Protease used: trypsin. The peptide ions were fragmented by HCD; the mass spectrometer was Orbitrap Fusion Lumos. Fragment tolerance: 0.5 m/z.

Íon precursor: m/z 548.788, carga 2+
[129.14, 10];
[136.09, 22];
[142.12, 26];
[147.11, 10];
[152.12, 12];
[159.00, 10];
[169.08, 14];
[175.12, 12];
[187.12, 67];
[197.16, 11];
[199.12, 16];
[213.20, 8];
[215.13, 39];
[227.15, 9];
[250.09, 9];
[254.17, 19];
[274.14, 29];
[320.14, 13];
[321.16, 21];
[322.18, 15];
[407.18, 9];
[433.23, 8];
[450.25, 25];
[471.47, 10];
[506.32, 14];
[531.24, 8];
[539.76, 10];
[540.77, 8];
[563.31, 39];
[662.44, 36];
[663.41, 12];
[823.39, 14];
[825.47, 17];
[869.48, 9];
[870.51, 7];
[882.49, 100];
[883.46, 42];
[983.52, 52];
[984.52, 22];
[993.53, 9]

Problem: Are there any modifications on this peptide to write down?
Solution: The answer is no.

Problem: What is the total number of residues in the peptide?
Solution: Residues: 10.

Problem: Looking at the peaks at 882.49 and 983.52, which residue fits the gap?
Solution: A residue mass of 101.05, that of threonine (T), matches the observed gap of 101.03.

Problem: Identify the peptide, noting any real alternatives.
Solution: LTGYVLEACK
P(correct): 99%
Alternatives: none close

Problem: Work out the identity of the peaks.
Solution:
y1-H2O 129.14
immonium Y 136.09
y1 147.11
a2 187.12
b2-H2O 197.16
b2 215.13
y2 250.09
b3-H2O 254.17
y3 321.16
a4 407.18
y4-NH3 433.23
y4 450.25
a5 506.32
p-H2O++ 539.76
y5 563.31
y6 662.44
y6 M+1 663.41
y7 825.47
y8 882.49
y8 M+1 883.46
y9 983.52
y9 M+1 984.52

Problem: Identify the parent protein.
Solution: Titin (Ttn, A2ASS6), residues 31455 to 31464.

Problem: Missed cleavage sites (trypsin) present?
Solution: None present.